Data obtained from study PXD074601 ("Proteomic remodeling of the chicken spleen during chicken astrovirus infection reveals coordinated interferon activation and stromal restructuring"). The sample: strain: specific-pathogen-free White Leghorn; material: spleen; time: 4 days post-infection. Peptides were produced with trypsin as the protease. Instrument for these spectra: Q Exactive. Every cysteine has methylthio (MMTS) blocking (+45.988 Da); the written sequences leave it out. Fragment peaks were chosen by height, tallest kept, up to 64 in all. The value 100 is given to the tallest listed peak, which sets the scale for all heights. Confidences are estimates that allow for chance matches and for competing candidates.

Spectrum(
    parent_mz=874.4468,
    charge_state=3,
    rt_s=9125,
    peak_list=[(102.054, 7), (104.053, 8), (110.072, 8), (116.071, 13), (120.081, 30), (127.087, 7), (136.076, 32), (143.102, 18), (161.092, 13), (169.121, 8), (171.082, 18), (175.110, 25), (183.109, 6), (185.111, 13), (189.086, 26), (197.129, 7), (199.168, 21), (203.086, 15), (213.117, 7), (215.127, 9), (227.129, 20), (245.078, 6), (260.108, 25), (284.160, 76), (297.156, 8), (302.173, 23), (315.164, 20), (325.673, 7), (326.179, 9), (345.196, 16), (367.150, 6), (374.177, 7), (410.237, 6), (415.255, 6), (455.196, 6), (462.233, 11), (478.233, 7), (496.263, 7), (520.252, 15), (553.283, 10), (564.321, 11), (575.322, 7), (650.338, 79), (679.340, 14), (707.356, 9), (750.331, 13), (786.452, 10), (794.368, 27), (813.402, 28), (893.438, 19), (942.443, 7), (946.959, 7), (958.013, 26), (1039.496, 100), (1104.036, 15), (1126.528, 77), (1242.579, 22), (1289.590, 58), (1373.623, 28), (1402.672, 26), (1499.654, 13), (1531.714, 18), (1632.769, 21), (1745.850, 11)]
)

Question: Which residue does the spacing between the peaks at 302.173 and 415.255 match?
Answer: Gap 113.082: leucine or isoleucine (L/I), residue mass 113.084.

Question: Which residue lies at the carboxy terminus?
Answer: The residue is arginine (R).

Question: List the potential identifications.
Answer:
#1 STLINSLFLTELYSPEYPGPSHR [0.99]

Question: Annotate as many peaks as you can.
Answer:
Imm-E	102.05
Imm-H	110.07
Imm-F	120.08
Imm-Y	136.08
a2	161.09
b2	189.09
b3-18	284.16
int INS-18	297.16
b3	302.17
int INS	315.16
y6(2+)	325.67
b4	415.26
int NSLF	462.23
y4	496.26
y9(2+)	520.25
y5	553.28
y6	650.34
y7	813.40
y8	942.44
y16(2+)	946.96
y9	1039.50
y19(2+)	1104.04
y10	1126.53
y11	1289.59
y12	1402.67
y13	1531.71
y14	1632.77
y15	1745.85

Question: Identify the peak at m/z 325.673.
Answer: The identity of the m/z 325.673 peak is y6(2+): the last 6 residues (PGPSHR), charge 2+.